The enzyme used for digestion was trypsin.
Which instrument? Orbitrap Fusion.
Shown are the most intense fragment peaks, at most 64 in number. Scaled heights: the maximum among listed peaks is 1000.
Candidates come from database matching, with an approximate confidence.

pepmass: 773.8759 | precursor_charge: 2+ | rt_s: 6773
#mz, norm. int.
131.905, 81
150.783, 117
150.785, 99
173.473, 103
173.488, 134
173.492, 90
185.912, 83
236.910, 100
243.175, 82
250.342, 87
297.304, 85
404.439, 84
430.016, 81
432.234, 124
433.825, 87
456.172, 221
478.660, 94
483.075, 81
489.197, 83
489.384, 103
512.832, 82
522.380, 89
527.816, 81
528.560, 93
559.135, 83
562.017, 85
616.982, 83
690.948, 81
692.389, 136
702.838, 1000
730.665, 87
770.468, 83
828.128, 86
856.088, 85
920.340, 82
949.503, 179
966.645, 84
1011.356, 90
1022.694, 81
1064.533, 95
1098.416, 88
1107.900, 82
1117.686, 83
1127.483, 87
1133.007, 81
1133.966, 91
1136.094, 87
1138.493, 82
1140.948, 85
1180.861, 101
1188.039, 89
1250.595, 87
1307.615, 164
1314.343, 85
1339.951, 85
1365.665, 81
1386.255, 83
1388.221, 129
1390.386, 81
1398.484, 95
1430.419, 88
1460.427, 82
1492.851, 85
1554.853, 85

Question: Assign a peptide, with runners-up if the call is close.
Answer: AAPGGEDWAFLWAR
Posterior probability: 99%
Alternative assignments: none close

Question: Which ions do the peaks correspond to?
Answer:
432.234	y3
456.172	PGGED internal
692.389	y5
702.838	y12^2
949.503	y7
1064.533	y8
1250.595	y10
1307.615	y11

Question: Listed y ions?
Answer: y3, y5, y7, y8, y10, y11 and y12.

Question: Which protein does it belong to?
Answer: Thioredoxin domain-containing protein (CHLRE_02g094100v5, A8I9L1), residues 378 to 391.

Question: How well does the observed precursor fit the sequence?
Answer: Calc. m/z 773.8755, error +0.5 ppm.

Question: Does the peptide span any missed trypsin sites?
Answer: No missed cleavages.